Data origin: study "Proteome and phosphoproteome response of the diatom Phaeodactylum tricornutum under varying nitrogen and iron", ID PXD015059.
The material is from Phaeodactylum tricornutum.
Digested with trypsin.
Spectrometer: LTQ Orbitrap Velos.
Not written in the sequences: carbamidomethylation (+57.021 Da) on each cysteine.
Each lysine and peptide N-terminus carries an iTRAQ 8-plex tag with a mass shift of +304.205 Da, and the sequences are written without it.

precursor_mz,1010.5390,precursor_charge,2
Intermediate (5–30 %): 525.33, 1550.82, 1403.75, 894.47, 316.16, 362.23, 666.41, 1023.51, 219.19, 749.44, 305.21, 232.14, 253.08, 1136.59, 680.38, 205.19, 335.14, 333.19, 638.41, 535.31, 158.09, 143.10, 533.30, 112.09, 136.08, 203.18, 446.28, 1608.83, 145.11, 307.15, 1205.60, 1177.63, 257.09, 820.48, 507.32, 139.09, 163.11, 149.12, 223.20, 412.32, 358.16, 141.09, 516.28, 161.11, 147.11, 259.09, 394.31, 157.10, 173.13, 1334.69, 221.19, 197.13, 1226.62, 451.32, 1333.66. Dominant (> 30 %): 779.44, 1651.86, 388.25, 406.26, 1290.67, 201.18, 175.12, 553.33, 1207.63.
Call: TFLM[+15.9949]AIEDVFSITGR (0.99)
Modifications: oxidation on M4; Formula: C84[13C]7H146N21[15N]O27S; Calculated mass: 2019.0654 Da; Precursor mass error: -1.0 ppm; Backbone bonds with an ion: 14 of 14; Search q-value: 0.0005
Annotation:
112.09 → immonium R-NH3
158.09 → y1-NH3
175.12 → y1
232.14 → y2
316.16 → y3-NH3
333.19 → y3
358.16 → int. IED
406.26 → b1
446.28 → y4
516.28 → y5-NH3
525.33 → a2
533.30 → y5
535.31 → b2-H2O
553.33 → b2
638.41 → a3
666.41 → b3
680.38 → y6
779.44 → y7
820.48 → b5-CH4SO
894.47 → y8
1023.51 → y9
1136.59 → y10
1177.63 → b8-CH4SO
1207.63 → y11
1290.67 → y12-CH4SO
1403.75 → y13-CH4SO
1550.82 → y14-CH4SO